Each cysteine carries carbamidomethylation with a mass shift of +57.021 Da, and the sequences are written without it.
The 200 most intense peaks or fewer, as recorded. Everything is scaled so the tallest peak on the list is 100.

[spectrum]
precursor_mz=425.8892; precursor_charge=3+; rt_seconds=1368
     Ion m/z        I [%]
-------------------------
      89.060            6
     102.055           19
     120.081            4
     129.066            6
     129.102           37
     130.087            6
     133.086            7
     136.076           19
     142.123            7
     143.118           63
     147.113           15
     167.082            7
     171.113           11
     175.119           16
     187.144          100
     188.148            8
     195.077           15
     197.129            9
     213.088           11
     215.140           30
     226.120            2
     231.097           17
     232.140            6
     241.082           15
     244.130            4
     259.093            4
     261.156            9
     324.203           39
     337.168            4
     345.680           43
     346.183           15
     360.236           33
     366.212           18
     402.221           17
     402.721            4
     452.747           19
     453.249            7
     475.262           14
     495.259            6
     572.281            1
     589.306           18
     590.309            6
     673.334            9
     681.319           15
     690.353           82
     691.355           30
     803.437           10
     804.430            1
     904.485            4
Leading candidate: EEITITNDKGR
Probability: 99%
Elemental formula: C52H90N16O21
Error: -0.7 ppm
Matched intensity: 64%
Backbone bonds with an ion: 9 of 10
Source protein: Glucose-regulated protein 78 (LMXM_28_1200, E9AZT9)
Residues: 528-538
Taxon: Leishmania mexicana
Precursor neutral mass: 1274.646 Da
Matched peaks: y(1) at 175.119 | y(2) at 232.140 | y(3) at 360.236 | y(4) at 475.262 | y(5) at 589.306 | y(6) at 690.353 | y(6)^2 at 345.680 | y(7) at 803.437 | y(7)^2 at 402.221 | y(8) at 904.485 | y(8)^2 at 452.747 | b(2) at 259.093 | y(5)-NH3 at 572.281 | y(6)-NH3 at 673.334 | y(6)-NH3^2 at 337.168 | b(2)-H2O at 241.082 | a(1) at 102.055 | a(2) at 231.097 | int. IT-CO at 187.144 | int. IT-H2O at 197.129 | int. IT at 215.140 | int. DK at 244.130 | int. IT-CO 13C at 188.148 | y(6)^2 13C at 346.183 | y(7)^2 13C at 402.721 | y(8)^2 13C at 453.249 | y(5) 13C at 590.309 | y(6) 13C at 691.355

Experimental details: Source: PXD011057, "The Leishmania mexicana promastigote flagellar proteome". The sample originates from Leishmania mexicana MHOM/GT/2001/U1103. The study defines the protein composition of the Leishmania mexicana promastigote flagellum. Promastigotes were deflagellated by calcium shock and mechanical shearing; isolated flagella and deflagellated cell bodies were each split into detergent-soluble and detergent-insoluble fractions, and the four fractions were compared by label-free spectral index quantitation (SINQ) to find proteins enriched in each. Calcium shock and shearing, sucrose gradient centrifugation, 1% octylglucoside soluble/insoluble split; SDS-PAGE lanes cut into eight gel slices, TCEP/iodoacetamide, PNGase F deglycosylation, trypsin digestion, C18 desalting; Ultimate 3000 RSLCnano coupled to Q Exactive Orbitrap. Sample conditions: run type: fraction series; time: promastigote stage; material: deflagellated cell bodies; extract: detergent-soluble (1% octylglucoside supernatant); fraction: gel slice 3. The protease here was trypsin. Acquisition instrument: Q Exactive.